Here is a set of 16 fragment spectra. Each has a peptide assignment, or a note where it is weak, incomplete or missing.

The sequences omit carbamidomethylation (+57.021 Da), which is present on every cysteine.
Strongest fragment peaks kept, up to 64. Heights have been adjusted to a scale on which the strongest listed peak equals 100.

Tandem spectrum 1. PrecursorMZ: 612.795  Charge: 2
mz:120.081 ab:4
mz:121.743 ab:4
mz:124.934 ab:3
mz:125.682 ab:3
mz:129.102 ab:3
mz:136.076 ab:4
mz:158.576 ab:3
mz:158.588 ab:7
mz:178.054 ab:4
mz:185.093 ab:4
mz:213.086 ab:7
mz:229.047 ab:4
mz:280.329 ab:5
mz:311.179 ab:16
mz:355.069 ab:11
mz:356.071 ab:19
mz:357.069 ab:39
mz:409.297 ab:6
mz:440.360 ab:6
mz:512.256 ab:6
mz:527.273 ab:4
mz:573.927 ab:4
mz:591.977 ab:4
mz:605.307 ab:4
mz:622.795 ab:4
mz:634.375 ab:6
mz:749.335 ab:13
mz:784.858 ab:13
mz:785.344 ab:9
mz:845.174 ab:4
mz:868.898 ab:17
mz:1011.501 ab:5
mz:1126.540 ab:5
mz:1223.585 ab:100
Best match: GRPSGNESQHR, very likely, 90%
Organism: Homo sapiens
Assigned peaks: b3 (311.179), b8 (785.344), y4 (527.273)

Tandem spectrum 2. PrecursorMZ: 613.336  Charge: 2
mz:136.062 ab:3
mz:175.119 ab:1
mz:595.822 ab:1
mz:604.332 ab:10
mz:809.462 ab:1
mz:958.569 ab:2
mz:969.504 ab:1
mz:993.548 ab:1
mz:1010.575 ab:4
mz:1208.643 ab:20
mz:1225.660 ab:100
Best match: QSPSPSTRPIR, toss-up, 60%
Assigned peaks: p (1225.660), p-H2O++ (604.332), y9 (1010.575), y9-NH3 (993.548), y1 (175.119), y7-NH3 (809.462)

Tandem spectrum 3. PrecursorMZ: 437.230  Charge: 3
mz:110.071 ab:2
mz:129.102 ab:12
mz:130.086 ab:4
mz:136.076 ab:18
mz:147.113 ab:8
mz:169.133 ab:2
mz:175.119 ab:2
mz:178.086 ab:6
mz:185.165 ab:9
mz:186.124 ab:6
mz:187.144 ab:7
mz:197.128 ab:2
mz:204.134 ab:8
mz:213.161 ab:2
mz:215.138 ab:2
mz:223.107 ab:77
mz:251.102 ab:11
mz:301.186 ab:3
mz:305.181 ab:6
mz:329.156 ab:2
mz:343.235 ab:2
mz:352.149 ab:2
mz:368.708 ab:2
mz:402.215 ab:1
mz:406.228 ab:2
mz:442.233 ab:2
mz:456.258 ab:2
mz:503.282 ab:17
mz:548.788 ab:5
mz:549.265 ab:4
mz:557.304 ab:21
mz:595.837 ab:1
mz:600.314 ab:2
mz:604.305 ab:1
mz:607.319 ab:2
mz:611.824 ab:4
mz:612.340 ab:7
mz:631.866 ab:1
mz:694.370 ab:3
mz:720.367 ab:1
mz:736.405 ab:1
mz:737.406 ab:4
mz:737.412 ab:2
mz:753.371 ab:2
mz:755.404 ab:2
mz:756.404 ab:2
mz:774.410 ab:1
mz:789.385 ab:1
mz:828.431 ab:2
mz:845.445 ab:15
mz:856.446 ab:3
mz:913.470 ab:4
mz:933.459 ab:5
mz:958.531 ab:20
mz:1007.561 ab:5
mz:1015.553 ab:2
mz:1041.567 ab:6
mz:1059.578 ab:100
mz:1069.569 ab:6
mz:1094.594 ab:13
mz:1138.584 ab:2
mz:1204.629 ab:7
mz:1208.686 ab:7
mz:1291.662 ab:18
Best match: YSTVVRDEVGGK, very likely, 90%
Organism: Homo sapiens
Assigned peaks: y10 (1059.578), a2 (223.107), y9 (958.531), imm(Y) (136.076), y1-H2O (129.102), b2 (251.102), y2 (204.134), y1 (147.113), y10-H2O (1041.567), y2-H2O (186.124), y1-NH3 (130.086), b3 (352.149)

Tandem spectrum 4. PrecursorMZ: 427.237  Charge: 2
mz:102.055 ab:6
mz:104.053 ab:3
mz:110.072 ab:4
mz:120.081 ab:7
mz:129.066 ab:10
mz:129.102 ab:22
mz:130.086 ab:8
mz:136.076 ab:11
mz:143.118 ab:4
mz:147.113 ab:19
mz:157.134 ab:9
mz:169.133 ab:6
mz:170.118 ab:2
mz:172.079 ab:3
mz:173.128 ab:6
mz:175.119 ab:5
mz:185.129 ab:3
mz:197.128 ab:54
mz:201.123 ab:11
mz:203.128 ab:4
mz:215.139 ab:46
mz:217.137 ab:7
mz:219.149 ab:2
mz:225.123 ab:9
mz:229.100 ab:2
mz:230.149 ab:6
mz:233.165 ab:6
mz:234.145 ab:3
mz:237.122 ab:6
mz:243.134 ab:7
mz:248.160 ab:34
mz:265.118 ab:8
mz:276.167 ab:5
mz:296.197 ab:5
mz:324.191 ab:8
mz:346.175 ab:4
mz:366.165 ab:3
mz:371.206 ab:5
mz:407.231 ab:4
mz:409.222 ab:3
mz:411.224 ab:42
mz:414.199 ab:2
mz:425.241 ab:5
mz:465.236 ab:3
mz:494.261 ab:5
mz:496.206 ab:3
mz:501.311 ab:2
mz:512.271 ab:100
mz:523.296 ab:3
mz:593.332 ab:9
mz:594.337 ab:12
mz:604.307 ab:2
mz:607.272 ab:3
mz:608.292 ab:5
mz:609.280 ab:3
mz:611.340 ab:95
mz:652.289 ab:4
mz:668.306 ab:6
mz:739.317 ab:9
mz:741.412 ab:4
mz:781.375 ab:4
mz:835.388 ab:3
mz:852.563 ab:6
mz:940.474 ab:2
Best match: EIVTYTK, near certain, 99%
Organism: Homo sapiens
Assigned peaks: y4 (512.271), y5 (611.340), a2 (215.139), y3 (411.224), y2 (248.160), y1-H2O (129.102), y1 (147.113), VT internal (201.123), imm(Y) (136.076), y5-H2O (593.332), b2-H2O (225.123), TY internal (265.118), y1-NH3 (130.086), b3-H2O (324.191), b2 (243.134), VT-CO internal (173.128), TY-CO internal (237.122), y2-H2O (230.149), a1 (102.055), b4-H2O (425.241), y4-H2O (494.261), TYT internal (366.165), VTYT internal (465.236)

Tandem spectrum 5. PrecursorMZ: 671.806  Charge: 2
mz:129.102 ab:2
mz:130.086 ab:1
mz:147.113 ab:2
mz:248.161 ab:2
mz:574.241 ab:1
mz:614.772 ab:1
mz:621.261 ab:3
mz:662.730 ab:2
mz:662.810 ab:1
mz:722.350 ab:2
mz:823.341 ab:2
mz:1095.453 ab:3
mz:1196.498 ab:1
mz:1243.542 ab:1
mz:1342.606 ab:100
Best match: ARDYDAMGSQTK, very likely, 90%
Organism: Homo sapiens
Assigned peaks: p (1342.606), b10 (1095.453), b5 (621.261), y2 (248.161), y1 (147.113), y7 (722.350), b7 (823.341), y1-H2O (129.102), b11 (1196.498), y1-NH3 (130.086)

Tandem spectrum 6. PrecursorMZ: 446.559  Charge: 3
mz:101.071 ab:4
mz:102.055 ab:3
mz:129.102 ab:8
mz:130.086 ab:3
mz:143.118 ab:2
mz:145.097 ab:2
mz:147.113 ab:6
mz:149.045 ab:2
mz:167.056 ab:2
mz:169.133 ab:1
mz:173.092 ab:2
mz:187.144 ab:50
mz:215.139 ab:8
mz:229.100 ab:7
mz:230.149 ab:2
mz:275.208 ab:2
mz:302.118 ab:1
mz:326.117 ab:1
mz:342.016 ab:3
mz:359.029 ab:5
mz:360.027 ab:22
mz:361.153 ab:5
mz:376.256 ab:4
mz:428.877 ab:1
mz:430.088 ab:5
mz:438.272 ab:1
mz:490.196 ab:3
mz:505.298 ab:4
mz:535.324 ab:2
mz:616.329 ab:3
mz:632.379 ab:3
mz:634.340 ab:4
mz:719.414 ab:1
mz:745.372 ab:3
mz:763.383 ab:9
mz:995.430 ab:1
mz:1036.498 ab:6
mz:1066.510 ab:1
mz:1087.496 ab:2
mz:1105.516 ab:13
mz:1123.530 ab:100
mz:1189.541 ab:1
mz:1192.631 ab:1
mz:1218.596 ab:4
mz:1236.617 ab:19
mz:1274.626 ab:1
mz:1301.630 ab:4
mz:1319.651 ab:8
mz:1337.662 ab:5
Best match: M[Oxidation]EIKEGEETKK, likely, 70% / M[Oxidation]EIKGEEETKK, long shot, 20%
Two adjacent residues could be the other way round.
Assigned peaks under the best match: y1-H2O (129.102), y1 (147.113), p (1337.662), y5 (634.340), y3 (376.256), y4 (505.298), y1-NH3 (130.086), imm(E) (102.055), y5-H2O (616.329), y2 (275.208)

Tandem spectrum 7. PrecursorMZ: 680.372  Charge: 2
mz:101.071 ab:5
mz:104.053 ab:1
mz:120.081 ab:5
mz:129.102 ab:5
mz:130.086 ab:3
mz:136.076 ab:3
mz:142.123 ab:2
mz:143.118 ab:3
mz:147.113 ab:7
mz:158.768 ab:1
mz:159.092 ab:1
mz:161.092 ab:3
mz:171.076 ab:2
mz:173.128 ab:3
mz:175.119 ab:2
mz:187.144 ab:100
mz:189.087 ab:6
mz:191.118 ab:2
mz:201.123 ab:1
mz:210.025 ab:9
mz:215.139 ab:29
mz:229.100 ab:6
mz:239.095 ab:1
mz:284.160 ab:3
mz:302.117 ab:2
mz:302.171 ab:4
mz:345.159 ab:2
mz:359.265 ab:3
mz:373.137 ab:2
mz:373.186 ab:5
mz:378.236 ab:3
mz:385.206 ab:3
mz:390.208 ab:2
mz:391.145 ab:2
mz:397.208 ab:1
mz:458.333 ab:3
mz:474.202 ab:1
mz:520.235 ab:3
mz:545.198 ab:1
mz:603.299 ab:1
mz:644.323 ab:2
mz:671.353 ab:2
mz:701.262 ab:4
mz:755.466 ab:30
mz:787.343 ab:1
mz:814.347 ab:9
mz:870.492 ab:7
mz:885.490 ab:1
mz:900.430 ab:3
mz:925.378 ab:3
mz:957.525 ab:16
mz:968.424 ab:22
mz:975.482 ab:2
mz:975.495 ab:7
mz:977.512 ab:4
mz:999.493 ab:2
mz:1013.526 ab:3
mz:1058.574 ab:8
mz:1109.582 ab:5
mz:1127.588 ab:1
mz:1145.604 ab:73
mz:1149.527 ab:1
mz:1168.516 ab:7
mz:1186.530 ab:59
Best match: TISTSDPAEVLVK, near certain, 99%
Organism: Homo sapiens
Assigned peaks: a2 (187.144), y11 (1145.604), y7 (755.466), b2 (215.139), y9 (957.525), y10 (1058.574), y8 (870.492), y1 (147.113), ST internal (189.087), y1-H2O (129.102), b3 (302.171), y4 (458.333), IS-CO internal (173.128), y1-NH3 (130.086), b4-H2O (385.206), y7++ (378.236), b3-H2O (284.160), y3 (359.265), ST-CO internal (161.092), STSD internal (391.145), ST-H2O internal (171.076), PAEV internal (397.208), y11-H2O (1127.588), IS internal (201.123)

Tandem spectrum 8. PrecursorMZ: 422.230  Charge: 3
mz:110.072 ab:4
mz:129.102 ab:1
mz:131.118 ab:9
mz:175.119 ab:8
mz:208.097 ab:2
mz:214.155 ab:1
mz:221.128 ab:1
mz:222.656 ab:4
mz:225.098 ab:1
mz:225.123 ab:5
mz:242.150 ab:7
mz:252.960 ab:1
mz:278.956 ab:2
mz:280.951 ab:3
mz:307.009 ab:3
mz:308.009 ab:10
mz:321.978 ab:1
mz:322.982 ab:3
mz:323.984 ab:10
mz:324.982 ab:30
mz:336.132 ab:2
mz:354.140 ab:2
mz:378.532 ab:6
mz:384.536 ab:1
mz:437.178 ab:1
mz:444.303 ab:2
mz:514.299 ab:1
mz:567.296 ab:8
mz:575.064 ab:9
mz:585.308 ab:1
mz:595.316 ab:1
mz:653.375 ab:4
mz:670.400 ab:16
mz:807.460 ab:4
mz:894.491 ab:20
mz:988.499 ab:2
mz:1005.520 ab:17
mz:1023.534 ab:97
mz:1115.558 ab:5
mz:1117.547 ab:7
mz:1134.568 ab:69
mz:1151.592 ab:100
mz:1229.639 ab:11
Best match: IQESHPELRR, near certain, 99%
Organism: Homo sapiens
Assigned peaks: y9 (1151.592), y8 (1023.534), y9-NH3 (1134.568), y7 (894.491), y8-H2O (1005.520), y5 (670.400), y1 (175.119), y9-H2O++ (567.296), b2 (242.150), b2-NH3 (225.123), y6 (807.460), y3++ (222.656), imm(H) (110.072), y5-NH3 (653.375), y3 (444.303), ESH internal (354.140), ESH-H2O internal (336.132), y9+++ (384.536), SH internal (225.098), a2 (214.155)

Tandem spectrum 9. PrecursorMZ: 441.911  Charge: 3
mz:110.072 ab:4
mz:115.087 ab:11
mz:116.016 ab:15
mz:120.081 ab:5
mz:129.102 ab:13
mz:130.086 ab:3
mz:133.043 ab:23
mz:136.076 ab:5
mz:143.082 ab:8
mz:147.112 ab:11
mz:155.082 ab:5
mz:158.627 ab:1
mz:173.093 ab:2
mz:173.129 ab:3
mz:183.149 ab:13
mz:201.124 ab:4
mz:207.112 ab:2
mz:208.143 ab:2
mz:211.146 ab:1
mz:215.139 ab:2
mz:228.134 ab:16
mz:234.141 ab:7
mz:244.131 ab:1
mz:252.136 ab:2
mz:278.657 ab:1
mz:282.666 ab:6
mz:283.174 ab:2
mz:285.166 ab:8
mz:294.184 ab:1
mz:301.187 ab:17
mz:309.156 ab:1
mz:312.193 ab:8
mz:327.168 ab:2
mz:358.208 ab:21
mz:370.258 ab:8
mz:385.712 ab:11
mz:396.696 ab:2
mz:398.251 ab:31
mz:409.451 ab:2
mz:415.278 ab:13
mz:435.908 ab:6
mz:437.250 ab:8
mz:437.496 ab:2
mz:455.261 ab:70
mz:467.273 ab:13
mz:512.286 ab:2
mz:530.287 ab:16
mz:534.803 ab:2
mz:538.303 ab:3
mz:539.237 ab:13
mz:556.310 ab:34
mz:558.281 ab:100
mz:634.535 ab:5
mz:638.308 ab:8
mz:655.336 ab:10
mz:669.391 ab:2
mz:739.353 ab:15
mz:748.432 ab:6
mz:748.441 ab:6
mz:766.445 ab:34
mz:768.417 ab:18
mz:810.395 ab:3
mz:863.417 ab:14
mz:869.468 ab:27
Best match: RQLCPLTPGPGK, near certain, 99%
Organism: Homo sapiens
Assigned peaks: b4 (558.281), y5 (455.261), y6 (556.310), y8 (766.445), b3 (398.251), b7 (869.468), imm(C(cam)) (133.043), y4 (358.208), b6 (768.417), y3 (301.187), y5++ (228.134), a4 (530.287), y1-H2O (129.102), PL-CO internal (183.149), y1 (147.112), b5 (655.336), a3 (370.258), PLT internal (312.193), b5-NH3 (638.308), b2 (285.166), p-H2O+++ (435.908), y8-H2O (748.432), PG internal (155.082), y6-H2O (538.303), y1-NH3 (130.086), y3-H2O (283.174), y7 (669.391), PGP internal (252.136), LT internal (215.139), PLT-H2O internal (294.184), PL internal (211.146), PGPG internal (309.156), y6++ (278.657)

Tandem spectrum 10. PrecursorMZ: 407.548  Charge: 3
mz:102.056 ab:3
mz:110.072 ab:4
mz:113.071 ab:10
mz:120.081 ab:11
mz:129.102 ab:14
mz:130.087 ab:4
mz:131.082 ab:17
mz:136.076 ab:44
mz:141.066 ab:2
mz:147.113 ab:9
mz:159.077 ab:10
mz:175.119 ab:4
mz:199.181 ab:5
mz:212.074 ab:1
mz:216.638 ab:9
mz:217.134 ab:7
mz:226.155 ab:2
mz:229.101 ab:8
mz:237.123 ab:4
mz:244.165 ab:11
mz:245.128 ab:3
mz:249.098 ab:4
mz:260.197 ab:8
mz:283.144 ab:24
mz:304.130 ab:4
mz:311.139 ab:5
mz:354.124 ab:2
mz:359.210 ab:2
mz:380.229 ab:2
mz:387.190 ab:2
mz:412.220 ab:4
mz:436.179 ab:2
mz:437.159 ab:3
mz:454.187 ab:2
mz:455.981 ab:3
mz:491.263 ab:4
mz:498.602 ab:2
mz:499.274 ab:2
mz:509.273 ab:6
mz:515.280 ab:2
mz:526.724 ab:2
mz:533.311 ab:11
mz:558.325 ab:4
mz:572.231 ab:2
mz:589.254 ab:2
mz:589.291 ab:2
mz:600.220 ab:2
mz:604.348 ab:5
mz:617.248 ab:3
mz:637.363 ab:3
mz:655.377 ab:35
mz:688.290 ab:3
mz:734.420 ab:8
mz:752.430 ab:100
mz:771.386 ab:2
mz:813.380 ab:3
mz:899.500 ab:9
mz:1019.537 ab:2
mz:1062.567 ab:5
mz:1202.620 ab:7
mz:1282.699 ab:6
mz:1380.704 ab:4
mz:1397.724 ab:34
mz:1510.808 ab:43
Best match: GTYFPPGKEPK, near certain, 99%
Organism: Homo sapiens
Assigned peaks: y7 (752.430), imm(Y) (136.076), y6 (655.377), YF-CO internal (283.144), a2 (131.082), y1-H2O (129.102), imm(F) (120.081), y2 (244.165), b2 (159.077), y8 (899.500), y1 (147.113), y7-H2O (734.420), FP-CO internal (217.134), PPGKE internal (509.273), y9 (1062.567), YF internal (311.139), y5 (558.325), b3-H2O (304.130), y1-NH3 (130.087), PGKE internal (412.220), FP internal (245.128), imm(E) (102.056), y6-H2O (637.363), b2-H2O (141.066), y2-H2O (226.155), PPGK internal (380.229)

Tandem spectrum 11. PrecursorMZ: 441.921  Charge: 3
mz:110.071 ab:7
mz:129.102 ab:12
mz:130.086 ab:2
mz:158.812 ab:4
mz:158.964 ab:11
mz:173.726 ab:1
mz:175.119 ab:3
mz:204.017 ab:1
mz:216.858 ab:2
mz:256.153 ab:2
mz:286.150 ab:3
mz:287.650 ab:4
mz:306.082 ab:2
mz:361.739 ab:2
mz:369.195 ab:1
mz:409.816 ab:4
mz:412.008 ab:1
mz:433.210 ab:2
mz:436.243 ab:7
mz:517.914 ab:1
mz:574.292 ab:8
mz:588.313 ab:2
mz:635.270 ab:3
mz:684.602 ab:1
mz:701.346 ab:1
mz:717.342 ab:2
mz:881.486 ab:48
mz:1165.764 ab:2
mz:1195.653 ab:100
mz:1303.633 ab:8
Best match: KPARPTVPSSQR, very likely, 90%
Organism: Homo sapiens
Assigned peaks: y11 (1195.653), y5 (574.292), y8++ (436.243), y5++ (287.650), y1 (175.119), y2-NH3 (286.150)

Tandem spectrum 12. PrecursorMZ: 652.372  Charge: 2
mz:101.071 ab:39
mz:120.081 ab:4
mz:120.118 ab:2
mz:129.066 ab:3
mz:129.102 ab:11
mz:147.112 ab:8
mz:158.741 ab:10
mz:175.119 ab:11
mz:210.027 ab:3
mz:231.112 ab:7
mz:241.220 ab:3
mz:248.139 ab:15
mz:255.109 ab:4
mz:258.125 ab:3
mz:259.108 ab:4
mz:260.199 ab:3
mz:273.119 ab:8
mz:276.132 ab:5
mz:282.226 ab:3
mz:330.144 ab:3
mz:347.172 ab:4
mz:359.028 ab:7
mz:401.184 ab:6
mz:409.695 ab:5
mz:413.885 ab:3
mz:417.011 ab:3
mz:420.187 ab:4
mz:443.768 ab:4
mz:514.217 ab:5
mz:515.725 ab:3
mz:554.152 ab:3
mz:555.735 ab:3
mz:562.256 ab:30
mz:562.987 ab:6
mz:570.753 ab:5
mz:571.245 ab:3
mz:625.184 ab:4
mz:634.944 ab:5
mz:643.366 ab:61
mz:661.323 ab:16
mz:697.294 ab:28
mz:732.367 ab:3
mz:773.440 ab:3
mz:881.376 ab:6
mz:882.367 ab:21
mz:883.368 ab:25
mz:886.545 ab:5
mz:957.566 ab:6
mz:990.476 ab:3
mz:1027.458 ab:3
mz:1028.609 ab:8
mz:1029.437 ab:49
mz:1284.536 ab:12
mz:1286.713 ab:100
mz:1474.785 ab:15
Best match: QFAAIQKEQLK, near certain, 99%
Organism: Homo sapiens
Assigned peaks: p-H2O++ (643.366), a1 (101.071), a2 (248.139), y1-H2O (129.102), y9 (1028.609), y1 (147.112), y8 (957.566), b4-NH3 (401.184), y7 (886.545), b2 (276.132), b3 (347.172), y7++ (443.768), b2-NH3 (259.108), imm(F) (120.081), b2-H2O (258.125), y6 (773.440), y2 (260.199), b3-NH3 (330.144)

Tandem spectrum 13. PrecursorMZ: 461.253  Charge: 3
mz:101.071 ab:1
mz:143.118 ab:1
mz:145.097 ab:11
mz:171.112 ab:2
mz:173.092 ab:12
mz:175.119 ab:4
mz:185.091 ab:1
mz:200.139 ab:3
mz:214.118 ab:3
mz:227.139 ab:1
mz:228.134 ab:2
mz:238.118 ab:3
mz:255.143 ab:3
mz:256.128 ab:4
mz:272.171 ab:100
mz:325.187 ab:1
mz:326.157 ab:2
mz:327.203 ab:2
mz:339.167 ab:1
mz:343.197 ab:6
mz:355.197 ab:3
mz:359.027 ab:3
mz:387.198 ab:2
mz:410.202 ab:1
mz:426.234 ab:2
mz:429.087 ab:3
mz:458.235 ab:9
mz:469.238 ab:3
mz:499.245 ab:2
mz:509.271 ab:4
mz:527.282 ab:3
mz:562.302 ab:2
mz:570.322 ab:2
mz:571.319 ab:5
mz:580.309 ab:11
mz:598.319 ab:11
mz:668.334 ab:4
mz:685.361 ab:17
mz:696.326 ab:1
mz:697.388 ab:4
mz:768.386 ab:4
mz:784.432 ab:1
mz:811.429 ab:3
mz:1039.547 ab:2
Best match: TAVAPSAVNLADPR, near certain, 99%
Organism: Homo sapiens
Assigned peaks: y2 (272.171), y6 (685.361), b2 (173.092), b7-H2O (580.309), a2 (145.097), b7 (598.319), y4 (458.235), b4 (343.197), y5 (571.319), y1 (175.119), b6-H2O (509.271), b8 (697.388), y6-NH3 (668.334), APS internal (256.128), NL-CO internal (200.139), PSAVN internal (469.238), VN internal (214.118), APS-H2O internal (238.118), VAPS internal (355.197), b9 (811.429), b6 (527.282), y2-NH3 (255.143), y10 (1039.547), y3 (387.198), VNL internal (327.203), AV internal (171.112), NL internal (228.134), a7 (570.322), AV-CO internal (143.118), y7 (784.432), PS internal (185.091), b4-H2O (325.187)

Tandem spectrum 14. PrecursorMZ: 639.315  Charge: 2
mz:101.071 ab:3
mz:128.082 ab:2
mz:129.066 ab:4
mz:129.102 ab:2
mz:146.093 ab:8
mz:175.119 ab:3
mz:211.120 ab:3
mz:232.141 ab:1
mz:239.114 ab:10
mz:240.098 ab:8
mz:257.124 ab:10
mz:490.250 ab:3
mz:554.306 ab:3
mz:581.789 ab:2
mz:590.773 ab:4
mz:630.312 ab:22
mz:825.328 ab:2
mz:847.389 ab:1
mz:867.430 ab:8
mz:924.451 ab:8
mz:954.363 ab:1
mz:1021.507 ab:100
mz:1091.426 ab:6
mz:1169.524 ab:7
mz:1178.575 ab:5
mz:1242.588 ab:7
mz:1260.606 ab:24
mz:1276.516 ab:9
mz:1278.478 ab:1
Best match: QQPGPSEHIER, near certain, 99%
Organism: Homo sapiens
Assigned peaks: y9 (1021.507), p-H2O++ (630.312), b2-H2O (239.114), b2 (257.124), y7 (867.430), b2-NH3 (240.098), y8 (924.451), y4 (554.306), a1 (101.071), y1 (175.119)

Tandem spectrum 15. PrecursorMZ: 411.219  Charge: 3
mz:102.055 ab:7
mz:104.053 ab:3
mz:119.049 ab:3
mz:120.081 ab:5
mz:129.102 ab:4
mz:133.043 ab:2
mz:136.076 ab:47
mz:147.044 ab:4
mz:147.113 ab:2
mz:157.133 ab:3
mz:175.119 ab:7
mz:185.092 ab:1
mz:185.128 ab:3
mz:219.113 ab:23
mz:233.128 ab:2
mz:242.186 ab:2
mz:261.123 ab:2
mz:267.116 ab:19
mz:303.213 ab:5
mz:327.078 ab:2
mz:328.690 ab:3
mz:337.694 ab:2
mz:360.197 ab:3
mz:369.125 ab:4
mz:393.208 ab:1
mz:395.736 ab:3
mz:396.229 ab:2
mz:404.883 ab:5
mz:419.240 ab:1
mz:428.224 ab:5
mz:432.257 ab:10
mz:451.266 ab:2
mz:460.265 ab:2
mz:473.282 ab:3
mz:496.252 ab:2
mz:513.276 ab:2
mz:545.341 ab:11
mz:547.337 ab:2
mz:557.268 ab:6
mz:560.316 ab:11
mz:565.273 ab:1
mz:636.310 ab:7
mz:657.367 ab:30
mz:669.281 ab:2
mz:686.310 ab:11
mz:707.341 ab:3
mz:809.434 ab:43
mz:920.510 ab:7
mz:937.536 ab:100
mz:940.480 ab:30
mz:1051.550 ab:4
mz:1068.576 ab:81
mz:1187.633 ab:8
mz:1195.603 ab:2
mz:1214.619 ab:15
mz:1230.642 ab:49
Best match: YMFSRPFRK, near certain, 99%
Organism: Homo sapiens
Assigned peaks: y7 (937.536), y8 (1068.576), imm(Y) (136.076), a2 (267.116), y7-NH3 (920.510), y2 (303.213), imm(F) (120.081), y1-H2O (129.102), y8-NH3 (1051.550), y6++ (395.736), imm(M) (104.053), y1 (147.113), y4 (547.337), y7-H2O++ (460.265)

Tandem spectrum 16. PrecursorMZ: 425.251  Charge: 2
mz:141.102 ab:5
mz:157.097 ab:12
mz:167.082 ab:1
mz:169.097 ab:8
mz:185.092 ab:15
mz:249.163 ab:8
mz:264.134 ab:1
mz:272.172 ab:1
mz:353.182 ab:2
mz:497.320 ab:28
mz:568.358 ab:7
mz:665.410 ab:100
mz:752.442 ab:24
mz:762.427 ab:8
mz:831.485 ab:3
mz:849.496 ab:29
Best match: SPAPPKPR, likely, 65% / SPPAPKPR, long shot, 25%
Two adjacent residues could be the other way round.
Assigned peaks under the best match: y6 (665.410), p (849.496), y4 (497.320), b2 (185.092), a2 (157.097), PA internal (169.097), y4++ (249.163), PA-CO internal (141.102), b4 (353.182), b2-H2O (167.082), y2 (272.172)

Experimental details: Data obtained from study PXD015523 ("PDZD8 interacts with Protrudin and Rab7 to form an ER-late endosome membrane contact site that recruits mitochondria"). In terms of species, the sample is from Homo sapiens. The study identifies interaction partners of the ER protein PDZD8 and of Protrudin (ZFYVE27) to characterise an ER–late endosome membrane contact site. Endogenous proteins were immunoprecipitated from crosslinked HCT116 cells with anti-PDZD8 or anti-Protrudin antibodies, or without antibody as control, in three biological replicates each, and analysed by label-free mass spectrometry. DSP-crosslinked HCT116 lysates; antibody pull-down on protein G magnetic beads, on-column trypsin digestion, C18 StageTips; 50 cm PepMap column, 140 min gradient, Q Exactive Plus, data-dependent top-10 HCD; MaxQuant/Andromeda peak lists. Proteolysis was carried out with trypsin. Data were collected on Q Exactive Plus. Note that fragments of known charge are reported as if singly charged.